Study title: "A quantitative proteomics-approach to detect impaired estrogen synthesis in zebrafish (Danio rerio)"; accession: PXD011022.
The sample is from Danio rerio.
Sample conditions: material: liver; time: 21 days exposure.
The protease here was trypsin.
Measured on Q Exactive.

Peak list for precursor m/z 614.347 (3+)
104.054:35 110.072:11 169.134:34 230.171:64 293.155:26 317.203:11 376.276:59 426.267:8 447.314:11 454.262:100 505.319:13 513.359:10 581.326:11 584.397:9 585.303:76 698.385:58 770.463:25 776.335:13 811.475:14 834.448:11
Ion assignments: {"b2": 454.262, "b3": 585.303, "intact tag": 230.171, "y1": 376.276, "b4": 698.385, "imm(M)": 104.054, "b3++": 293.155, "b5": 811.475, "y2": 505.319, "imm(H)": 110.072, "b1": 317.203, "y5": 834.448, "a2": 426.267}
Rank 1: (tmt)-SHMLIPVSNQEK(tmt) (99%)
Modified residues: a TMT 6/10/11-plex tag on the N-terminus and a TMT 6/10/11-plex tag on K12 | Monoisotopic mass: 1840.0282 Da | From protein: N(G),N(G)-dimethylarginine dimethylaminohydrolase 1 (ddah1, Q6NUW4) | Residues: 237-248 | Taxon: Danio rerio | Measured neutral mass: 1840.019 Da | Order taken from the database: P6-V7, S8-Q10